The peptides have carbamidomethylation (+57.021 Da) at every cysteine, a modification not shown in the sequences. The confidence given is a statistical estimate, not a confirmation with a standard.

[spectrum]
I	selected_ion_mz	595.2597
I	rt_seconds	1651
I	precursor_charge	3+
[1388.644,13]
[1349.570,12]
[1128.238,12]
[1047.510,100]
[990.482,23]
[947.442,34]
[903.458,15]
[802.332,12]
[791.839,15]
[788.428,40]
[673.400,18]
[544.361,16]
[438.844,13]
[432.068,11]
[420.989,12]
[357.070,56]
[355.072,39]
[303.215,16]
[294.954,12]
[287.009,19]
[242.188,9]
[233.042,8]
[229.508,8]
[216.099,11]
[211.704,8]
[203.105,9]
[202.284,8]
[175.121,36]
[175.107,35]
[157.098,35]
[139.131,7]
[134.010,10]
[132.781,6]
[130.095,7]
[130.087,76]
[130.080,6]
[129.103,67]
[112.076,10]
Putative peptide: [Acetyl]-TCMSSQGSDDEQIKR (prob. 99%)
Modifications: acetylation on the N-terminus; Chemical formula: C68H114N22O30S2; Cleavages seen: 8 of 14; Species: Homo sapiens; Observed mass: 1782.757 Da; Order not fixed by the main ion series: T1-Q6, Q12-I13
Fragment ions: y(1) 175.121, y(2) 303.215, y(4) 544.361, y(5) 673.400, y(6) 788.428, y(7) 903.458, y(8) 990.482, y(9) 1047.510

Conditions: Organism of origin: Homo sapiens. The experiment used HCD for fragmentation.